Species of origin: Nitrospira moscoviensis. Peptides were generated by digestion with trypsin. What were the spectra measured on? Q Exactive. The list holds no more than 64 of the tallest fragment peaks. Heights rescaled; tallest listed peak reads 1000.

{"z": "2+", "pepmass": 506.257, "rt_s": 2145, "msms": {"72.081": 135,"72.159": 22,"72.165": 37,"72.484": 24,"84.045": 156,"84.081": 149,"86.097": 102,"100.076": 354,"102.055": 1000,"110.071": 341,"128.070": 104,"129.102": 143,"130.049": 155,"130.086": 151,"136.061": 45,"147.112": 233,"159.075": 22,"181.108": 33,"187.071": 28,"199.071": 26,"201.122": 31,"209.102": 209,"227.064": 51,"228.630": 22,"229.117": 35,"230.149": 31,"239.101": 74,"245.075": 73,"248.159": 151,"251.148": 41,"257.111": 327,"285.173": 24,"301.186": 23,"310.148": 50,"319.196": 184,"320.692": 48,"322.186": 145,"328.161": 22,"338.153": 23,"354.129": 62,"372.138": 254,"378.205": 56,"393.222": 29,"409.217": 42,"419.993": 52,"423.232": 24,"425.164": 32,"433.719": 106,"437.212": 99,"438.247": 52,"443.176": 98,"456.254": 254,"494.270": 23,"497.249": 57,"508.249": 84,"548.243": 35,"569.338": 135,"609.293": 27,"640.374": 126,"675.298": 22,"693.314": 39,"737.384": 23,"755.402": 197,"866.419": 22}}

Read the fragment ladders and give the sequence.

The precursor ion at m/z 506.257 carries charge 2+, so its neutral mass is 1010.499 Da.

y series, C-terminal residue first, counted from water plus a proton (19.018):
y1 147.112: +128.094 = K
y2 248.159: +101.047 = T
y3 319.196: +71.037 = A
y4 456.254: +137.058 = H
y5 569.338: +113.084 = L/I
y6 640.374: +71.036 = A
y7 755.402: +115.028 = D
Step from the last y ion to MH+: 256.10 = maybe Q + Q

Beginning at a proton (1.007), read the b ions from the N-terminus:
b1 128.070: +127.063 = V with the terminal +27.99
b2 257.111: +129.041 = E
b3 372.138: +115.027 = D
b4 443.176: +71.038 = A
b6 693.314: +250.138 = a gap, perhaps H + L/I
Subtracting water and the last b ion from MH+: 300.18 = a gap (residues unknown)

Matched to (+27.99)-VEDALHATK, 1010.503 Da calc. The masses do not tell L from I, so that choice is not read from the ladders.

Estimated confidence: very likely, 85%
Peak identities: [(72.08, "immonium V"), (84.05, "immonium E-H2O"), (84.08, "immonium K-NH3"), (86.10, "immonium L/I"), (100.08, "a1"), (102.06, "immonium E"), (110.07, "immonium H"), (128.07, "b1"), (129.10, "y1-H2O"), (130.09, "y1-NH3"), (147.11, "y1"), (159.08, "DA-CO internal"), (181.11, "HA-CO internal"), (187.07, "DA internal"), (209.10, "HA internal"), (227.06, "ED-H2O internal"), (228.63, "y4²⁺"), (229.12, "a2"), (230.15, "y2-H2O"), (239.10, "b2-H2O"), (245.08, "ED internal"), (248.16, "y2"), (251.15, "LH internal"), (257.11, "b2"), (285.17, "y5²⁺"), (301.19, "y3-H2O"), (310.15, "HAT internal"), (319.20, "y3"), (320.69, "y6²⁺"), (322.19, "ALH internal"), (338.15, "b6-H2O²⁺"), (354.13, "b3-H2O"), (372.14, "b3"), (378.21, "y7²⁺"), (393.22, "ALHA internal"), (423.23, "LHAT internal"), (425.16, "b4-H2O"), (433.72, "y8-H2O²⁺"), (437.21, "DALH internal"), (438.25, "y4-H2O"), (443.18, "b4"), (456.25, "y4"), (497.25, "prec-H2O²⁺"), (569.34, "y5"), (640.37, "y6"), (693.31, "b6"), (737.38, "y7-H2O"), (755.40, "y7")]